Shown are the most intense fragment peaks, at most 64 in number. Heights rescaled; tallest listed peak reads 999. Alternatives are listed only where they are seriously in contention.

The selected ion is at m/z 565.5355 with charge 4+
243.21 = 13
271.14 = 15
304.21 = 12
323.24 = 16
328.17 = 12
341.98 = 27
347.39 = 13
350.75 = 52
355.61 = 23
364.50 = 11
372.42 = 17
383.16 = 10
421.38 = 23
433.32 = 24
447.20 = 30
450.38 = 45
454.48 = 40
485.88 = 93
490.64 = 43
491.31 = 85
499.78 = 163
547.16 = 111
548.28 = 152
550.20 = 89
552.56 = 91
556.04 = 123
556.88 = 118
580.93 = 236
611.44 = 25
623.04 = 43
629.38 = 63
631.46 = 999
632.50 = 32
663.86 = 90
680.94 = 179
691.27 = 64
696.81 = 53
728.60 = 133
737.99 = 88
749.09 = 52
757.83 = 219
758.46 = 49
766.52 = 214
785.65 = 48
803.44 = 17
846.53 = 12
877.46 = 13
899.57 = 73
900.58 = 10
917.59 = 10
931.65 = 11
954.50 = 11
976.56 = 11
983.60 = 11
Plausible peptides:
1) GNVKETVGNVTDNKNLENEGK | 99%
Mods: none; Elemental formula: C92H155N29O37; Calculated mass: 2258.1139 Da; Precursor mass error: -0.4 ppm; Matched intensity: 59%; Bonds covered: 8 of 20; Precursor neutral mass: 2258.113 Da
Peak annotations: y4 447.20 | b9^2+ 450.38 | y12^3+ 454.48 | b10^2+ 499.78 | b11^2+ 550.20 | y10^2+ 580.93 | b6-H2O 611.44 | b6 629.38 | y11^2+ 631.46 | y18^3+ 663.86 | y12^2+ 680.94 | b7 728.60 | y13^2+ 737.99 | y14^2+ 766.52 | b9 899.57 | b9 iso1 900.58

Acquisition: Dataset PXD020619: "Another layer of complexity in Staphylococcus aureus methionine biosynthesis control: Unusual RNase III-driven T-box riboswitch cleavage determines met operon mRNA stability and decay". This sample is of Staphylococcus aureus subsp. aureus str. Newman origin. The sample: strain: Newman; material: cells; medium: chemically defined medium without methionine; treatment: methionine addition after methionine deprivation; dose: 10 mM methionine. Proteolysis: trypsin. Expect fragment mass errors of up to 0.5 m/z.